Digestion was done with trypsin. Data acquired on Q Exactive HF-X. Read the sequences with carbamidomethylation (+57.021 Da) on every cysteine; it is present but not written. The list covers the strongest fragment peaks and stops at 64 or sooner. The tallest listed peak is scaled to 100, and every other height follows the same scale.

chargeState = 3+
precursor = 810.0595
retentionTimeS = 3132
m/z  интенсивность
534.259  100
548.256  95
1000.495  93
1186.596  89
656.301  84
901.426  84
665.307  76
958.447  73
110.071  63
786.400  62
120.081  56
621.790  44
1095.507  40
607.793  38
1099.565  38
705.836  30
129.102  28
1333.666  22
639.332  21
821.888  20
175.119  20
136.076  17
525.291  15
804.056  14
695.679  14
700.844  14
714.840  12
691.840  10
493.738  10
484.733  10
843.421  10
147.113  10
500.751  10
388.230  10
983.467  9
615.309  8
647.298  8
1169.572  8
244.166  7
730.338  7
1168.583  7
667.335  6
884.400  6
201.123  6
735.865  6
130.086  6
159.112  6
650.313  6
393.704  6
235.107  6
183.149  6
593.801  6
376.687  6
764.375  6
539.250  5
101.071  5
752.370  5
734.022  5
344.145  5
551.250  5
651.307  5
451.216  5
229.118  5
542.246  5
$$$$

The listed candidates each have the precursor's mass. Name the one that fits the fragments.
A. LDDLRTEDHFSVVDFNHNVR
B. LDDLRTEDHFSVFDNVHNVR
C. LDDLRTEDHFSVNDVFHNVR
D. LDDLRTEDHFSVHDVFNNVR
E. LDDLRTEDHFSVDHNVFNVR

A - LDDLRTEDHFSVVDFNHNVR. b and y ions that find a matching peak: 27 for A, 20 for B, 20 for C, 19 for D and 19 for E.

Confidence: 99%
Peak assignments: 548.256 [b9 2+], 1000.495 [y8], 1186.596 [y10], 656.301 [b11-H2O 2+], 901.426 [y7], 665.307 [b11 2+], 958.447 [b8], 110.071 [imm(H)], 786.400 [y6], 120.081 [imm(F)], 621.790 [b10 2+], 1095.507 [b9], 1099.565 [y9], 705.836 [b12-H2O 2+], 1333.666 [y11], 639.332 [y5], 821.888 [b14 2+], 175.119 [y1], 525.291 [y4], 804.056 [p-H2O 3+], 695.679 [y17 3+], 714.840 [b12 2+], 843.421 [b7], 500.751 [y8 2+], 388.230 [y3], 983.467 [y8-NH3], 1169.572 [y10-NH3], 1168.583 [y10-H2O], 667.335 [y11 2+], 884.400 [y7-NH3], 201.123 [a2], 735.865 [y12 2+], 393.704 [y6 2+], 235.107 [int. FS], 593.801 [y10 2+], 764.375 [b13 2+], 539.250 [b9-H2O 2+], 734.022 [y18 3+], 344.145 [b3], 451.216 [y7 2+], 229.118 [b2]